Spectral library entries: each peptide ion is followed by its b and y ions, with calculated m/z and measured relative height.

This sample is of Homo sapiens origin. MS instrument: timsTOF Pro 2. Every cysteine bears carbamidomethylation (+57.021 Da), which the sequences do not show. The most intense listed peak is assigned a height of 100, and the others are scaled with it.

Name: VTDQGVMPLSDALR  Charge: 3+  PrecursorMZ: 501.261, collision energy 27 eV
288.203 89 y2+
451.742 29 y8++
501.230 100 b5+
501.276 71 y9++
600.299 79 b6+
651.330 95 y12++
701.853 91 y13++
902.476 51 y8+

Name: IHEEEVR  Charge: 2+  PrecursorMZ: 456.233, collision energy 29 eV
251.150 6 b2+
274.187 11 y2+
380.193 3 b3+
403.230 4 y3+
509.235 3 b4+
532.273 27 y4+
638.278 4 b5+
661.315 100 y5+
737.346 2 b6+
798.374 15 y6+

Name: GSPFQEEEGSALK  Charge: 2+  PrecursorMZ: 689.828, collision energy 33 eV
260.197 72 y2+
331.234 100 y3+
389.182 16 b4+
418.266 56 y4+
475.287 88 y5+
517.241 51 b5+
604.330 67 y6+
646.283 64 b6+
733.373 53 y7+
775.326 44 b7+
862.415 88 y8+
904.368 24 b8+
961.390 39 b9+
990.474 85 y9+
1048.422 41 b10+
1119.459 8 b11+
1137.542 29 y10+
1232.543 35 b12+
1234.595 8 y11+

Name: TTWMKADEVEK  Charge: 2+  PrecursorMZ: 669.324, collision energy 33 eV
203.103 42 b2+
375.224 35 y3+
504.266 40 y4+
619.293 100 y5+
648.317 20 b5+
690.330 18 y6+
719.354 40 b6+
818.425 69 y7+
834.381 18 b7+
949.466 48 y8+
963.424 55 b8+
1062.492 29 b9+
1135.545 45 y9+
1191.535 25 b10+

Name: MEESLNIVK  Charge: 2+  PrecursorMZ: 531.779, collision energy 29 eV
246.181 14 y2+
261.090 16 b2+
359.265 11 y3+
390.133 16 b3+
473.308 18 y4+
586.392 8 y5+
590.249 13 b5+
673.424 28 y6+
704.292 6 b6+
802.467 100 y7+
817.376 5 b7+
916.444 11 b8+
931.509 21 y8+

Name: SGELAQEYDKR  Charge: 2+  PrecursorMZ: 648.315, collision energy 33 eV
274.103 100 b3+
303.214 19 y2+
387.187 21 b4+
418.241 12 y3+
458.225 15 b5+
581.304 38 y4+
586.283 10 b6+
710.347 31 y5+
715.326 5 b7+
838.405 100 y6+
909.442 62 y7+
993.416 34 b9+
1022.527 23 y8+

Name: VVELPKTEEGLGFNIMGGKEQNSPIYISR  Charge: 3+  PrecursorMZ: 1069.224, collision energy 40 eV
441.271 100 b4+
846.941 100 y15++
896.509 13 b8+
903.962 64 y16++
949.510 60 y8+
1082.573 64 b10+
1206.611 45 y10+
1383.200 60 y25++

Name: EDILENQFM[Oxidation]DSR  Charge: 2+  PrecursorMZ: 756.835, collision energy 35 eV
358.161 77 b3+
377.178 49 y3+
471.245 37 b4+
524.213 36 y4+
600.288 68 b5+
671.282 100 y5+
799.340 52 y6+
842.389 54 b7+
913.383 58 y7+
989.457 79 b8+
1042.426 58 y8+
1155.510 12 y9+

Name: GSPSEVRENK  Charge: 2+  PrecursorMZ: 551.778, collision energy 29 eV
390.198 26 y3+
458.188 42 b5+
645.368 100 y5+
774.410 49 y6+
842.400 43 b8+
861.442 65 y7+
956.443 98 b9+
958.495 44 y8+

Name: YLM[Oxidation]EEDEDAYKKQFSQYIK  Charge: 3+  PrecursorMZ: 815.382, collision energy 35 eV
260.197 38 y2+
277.155 83 b2+
423.260 20 y3+
424.190 52 b3+
521.290 67 y8++
553.233 72 b4+
585.338 51 y9++
638.351 44 y5+
682.275 68 b5+
702.388 46 y11++
766.335 49 b12++
785.419 44 y6+
797.302 35 b6+
824.422 21 y13++
830.364 34 b13++
881.936 19 y14++
903.898 60 b14++
913.478 32 y7+
946.457 53 y15++
1010.979 100 y16++
1041.372 10 b8+
1041.573 55 y8+
1084.496 67 y17++
1092.975 48 b17++
1141.038 50 y18++
1149.517 24 b18++

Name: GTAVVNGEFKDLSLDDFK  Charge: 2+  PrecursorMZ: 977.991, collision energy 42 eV
230.114 56 b3+
294.181 33 y2+
329.182 58 b4+
428.250 100 b5+
637.319 22 y5+
728.357 63 b8+
952.462 87 y8+
1356.668 35 y11+
1546.775 78 b15+

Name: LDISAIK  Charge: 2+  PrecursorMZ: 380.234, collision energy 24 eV
229.118 29 b2+
331.234 10 y3+
342.202 18 b3+
418.266 33 y4+
500.271 24 b5+
531.350 44 y5+
646.377 100 y6+

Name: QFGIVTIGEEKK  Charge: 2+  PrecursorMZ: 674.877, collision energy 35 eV
275.208 26 y2+
276.134 28 b2+
333.156 16 b3+
404.250 17 y3+
446.240 18 b4+
533.293 20 y4+
545.308 33 b5+
590.314 44 y5+
646.356 12 b6+
703.398 47 y6+
759.440 30 b7+
804.446 100 y7+
903.515 58 y8+
1016.599 21 y9+
1073.620 64 y10+
1220.688 23 y11+

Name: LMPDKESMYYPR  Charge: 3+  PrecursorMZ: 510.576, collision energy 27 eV
245.132 8 b2+
272.172 16 y2+
299.653 8 y4++
342.185 3 b3+
401.194 6 b7++
435.235 6 y3+
473.210 4 y7++
537.258 12 y8++
594.771 8 y9++
598.298 16 y4+
643.298 100 y10++
708.818 7 y11++
714.349 4 b6+
729.339 7 y5+
801.381 2 b7+
816.371 13 y6+
932.422 4 b8+
945.413 7 y7+
1073.508 5 y8+
1188.535 6 y9+